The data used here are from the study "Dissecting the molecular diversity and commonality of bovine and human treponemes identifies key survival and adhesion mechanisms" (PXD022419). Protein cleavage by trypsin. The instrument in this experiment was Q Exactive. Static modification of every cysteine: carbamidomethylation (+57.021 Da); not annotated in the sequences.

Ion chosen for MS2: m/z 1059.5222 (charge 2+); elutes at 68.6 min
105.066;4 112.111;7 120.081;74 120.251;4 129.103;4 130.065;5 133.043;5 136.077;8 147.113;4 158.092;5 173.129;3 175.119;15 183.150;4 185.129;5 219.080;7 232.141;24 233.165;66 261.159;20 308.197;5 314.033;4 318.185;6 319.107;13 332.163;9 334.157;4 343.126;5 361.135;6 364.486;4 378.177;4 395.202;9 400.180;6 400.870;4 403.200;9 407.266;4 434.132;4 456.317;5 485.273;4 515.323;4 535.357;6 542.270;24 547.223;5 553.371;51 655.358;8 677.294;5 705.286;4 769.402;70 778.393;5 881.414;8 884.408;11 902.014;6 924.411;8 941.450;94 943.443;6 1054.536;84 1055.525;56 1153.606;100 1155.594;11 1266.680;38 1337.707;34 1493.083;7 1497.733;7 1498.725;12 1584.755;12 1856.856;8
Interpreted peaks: y1 at 175.119, y2 at 232.141, y3 at 395.202, y4 at 542.270, y5 at 655.358, y6 at 769.402, y8 at 941.450, y9 at 1054.536, y10 at 1153.606, y11 at 1266.680, y12 at 1337.707, y13 at 1497.733, y14 at 1584.755, b2 at 261.159, b3 at 318.185, y1-NH3 at 158.092, y3-NH3 at 378.177, y8-NH3 at 924.411, a2 at 233.165, internal AL at 185.129, internal SCA at 319.107, internal GTDS at 361.135, internal LGDN at 400.180, internal DSCA at 434.132, F immonium at 120.081, C(cam) immonium at 133.043, Y immonium at 136.077, y13 iso1 at 1498.725
Possible peptides:
* FIGTDSCALVLGDNIFYGR (99%)
Mods: only the fixed ones; Molecular formula: C95H144N24O29S; Theoretical neutral mass: 2117.0252 Da; Share of listed intensity explained: 72%; Backbone bonds with an ion: 15 of 18; Measured neutral mass: 2117.030 Da; Stretches of unproven order: F1-I2, T4-D5, G12-D13